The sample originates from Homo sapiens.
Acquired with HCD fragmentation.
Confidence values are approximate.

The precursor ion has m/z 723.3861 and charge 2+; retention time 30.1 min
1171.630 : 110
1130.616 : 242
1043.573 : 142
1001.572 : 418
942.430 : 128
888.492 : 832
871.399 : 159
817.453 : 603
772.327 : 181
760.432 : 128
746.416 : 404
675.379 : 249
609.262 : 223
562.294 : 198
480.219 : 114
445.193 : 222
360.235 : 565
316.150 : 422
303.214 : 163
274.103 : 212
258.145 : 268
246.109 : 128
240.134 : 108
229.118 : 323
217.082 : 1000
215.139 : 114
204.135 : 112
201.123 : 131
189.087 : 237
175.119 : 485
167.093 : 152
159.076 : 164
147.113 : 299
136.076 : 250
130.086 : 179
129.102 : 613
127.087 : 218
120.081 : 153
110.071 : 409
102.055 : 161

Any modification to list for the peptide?
None.

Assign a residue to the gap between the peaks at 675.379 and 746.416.
The gap amounts to 71.037; the matching residue is alanine (A) at residue mass 71.037.

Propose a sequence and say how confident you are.
#1 SEVELAAALSDKRG [firm]

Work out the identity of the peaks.
102.055 is immonium E, 189.087 is a2, 201.123 is int. LS, 217.082 is b2, 229.118 is int. EV, 316.150 is b3, 360.235 is y3, 445.193 is b4, 562.294 is y5, 675.379 is y6, 746.416 is y7, 817.453 is y8, 888.492 is y9, 1001.572 is y10, 1130.616 is y11

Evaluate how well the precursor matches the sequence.
Calculated m/z 723.3834 implies an error of +3.8 ppm.

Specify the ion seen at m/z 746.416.
At m/z 746.416: y7, corresponding to the last 7 residues (ALSDKRG), charge 1+.